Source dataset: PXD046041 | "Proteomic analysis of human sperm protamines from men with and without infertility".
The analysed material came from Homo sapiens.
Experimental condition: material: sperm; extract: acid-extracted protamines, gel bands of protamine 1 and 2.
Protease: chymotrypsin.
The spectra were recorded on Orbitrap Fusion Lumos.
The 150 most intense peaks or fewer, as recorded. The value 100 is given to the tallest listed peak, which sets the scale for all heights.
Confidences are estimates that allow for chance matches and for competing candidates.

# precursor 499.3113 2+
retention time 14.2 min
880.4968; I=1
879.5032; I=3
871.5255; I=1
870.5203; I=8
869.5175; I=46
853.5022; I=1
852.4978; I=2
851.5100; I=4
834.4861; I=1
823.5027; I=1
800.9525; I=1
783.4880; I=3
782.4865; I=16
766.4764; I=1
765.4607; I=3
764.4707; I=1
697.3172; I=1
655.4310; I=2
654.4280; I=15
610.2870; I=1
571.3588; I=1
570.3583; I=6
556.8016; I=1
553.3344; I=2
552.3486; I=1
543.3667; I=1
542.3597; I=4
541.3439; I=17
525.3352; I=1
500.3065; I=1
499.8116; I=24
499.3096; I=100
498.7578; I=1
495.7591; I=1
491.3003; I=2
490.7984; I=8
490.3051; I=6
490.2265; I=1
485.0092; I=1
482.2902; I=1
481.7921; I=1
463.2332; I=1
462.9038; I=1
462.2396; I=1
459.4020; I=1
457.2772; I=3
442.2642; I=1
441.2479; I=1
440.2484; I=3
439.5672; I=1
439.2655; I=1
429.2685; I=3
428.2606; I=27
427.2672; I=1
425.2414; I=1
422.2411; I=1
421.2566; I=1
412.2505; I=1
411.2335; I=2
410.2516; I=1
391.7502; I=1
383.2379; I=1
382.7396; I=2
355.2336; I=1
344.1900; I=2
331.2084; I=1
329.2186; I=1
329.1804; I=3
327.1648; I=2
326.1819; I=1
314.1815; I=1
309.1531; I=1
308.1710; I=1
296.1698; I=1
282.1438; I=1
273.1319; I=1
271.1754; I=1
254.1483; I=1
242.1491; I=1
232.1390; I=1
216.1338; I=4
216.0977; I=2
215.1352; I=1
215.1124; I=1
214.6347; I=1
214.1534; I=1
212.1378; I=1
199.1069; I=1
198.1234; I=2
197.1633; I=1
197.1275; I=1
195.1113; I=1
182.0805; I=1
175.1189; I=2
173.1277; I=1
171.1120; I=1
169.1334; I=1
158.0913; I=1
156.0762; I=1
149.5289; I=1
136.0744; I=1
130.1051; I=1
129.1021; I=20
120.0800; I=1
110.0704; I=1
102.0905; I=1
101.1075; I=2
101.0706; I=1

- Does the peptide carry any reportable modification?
  Nope.

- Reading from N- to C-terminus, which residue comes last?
  Arginine, symbol R.

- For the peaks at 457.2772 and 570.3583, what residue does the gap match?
  The gap is 113.0811, which matches leucine or isoleucine (L/I), residue mass 113.0841.

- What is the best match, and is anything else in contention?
  KSQLLPVGR (confidence 99%)

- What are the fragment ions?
  175.1189 y1, 232.1390 y2, 331.2084 y3, 428.2606 y4, 214.6347 y4++, 541.3439 y5, 271.1754 y5++, 654.4280 y6, 782.4865 y7, 391.7502 y7++, 869.5175 y8, 216.1338 b2, 344.1900 b3, 457.2772 b4, 570.3583 b5, 766.4764 b7, 823.5027 b8, 412.2505 b8++, 158.0913 y1-NH3, 215.1124 y2-NH3, 314.1815 y3-NH3, 410.2516 y4-H2O, 411.2335 y4-NH3, 765.4607 y7-NH3, 851.5100 y8-H2O, 852.4978 y8-NH3, 198.1234 b2-H2O, 199.1069 b2-NH3, 326.1819 b3-H2O, 327.1648 b3-NH3, 439.2655 b4-H2O, 440.2484 b4-NH3, 552.3486 b5-H2O, 553.3344 b5-NH3, 101.1075 a1, 490.3051 p-H2O++, 490.7984 p-NH3++, 499.3096 p++, 169.1334 int(PV-CO), 197.1275 int(PV), 214.1534 int(QL-CO), 216.0977 int(SQ), 242.1491 int(QL), 254.1483 int(PVG), 329.1804 int(SQL), 355.2336 int(QLL), 442.2642 int(SQLL), 101.0706 imm Q, 441.2479 b4-NH3 M+1, 491.3003 p-NH3++ M+1, 499.8116 p++ M+1, 571.3588 b5 M+1, 655.4310 y6 M+1, 783.4880 y7 M+1, 853.5022 y8-NH3 M+1, 870.5203 y8 M+1, 871.5255 y8 M+2

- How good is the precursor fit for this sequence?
  Theoretical m/z = 499.3113, thus error = 0.0 ppm.

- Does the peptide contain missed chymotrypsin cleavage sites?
  The count is 1, after L4.

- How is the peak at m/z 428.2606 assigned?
  That's y4 at m/z 428.2606, in other words the last 4 residues (PVGR), charge 1+.

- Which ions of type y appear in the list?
  y1, y2, y3, y4, y5, y6, y7 and y8.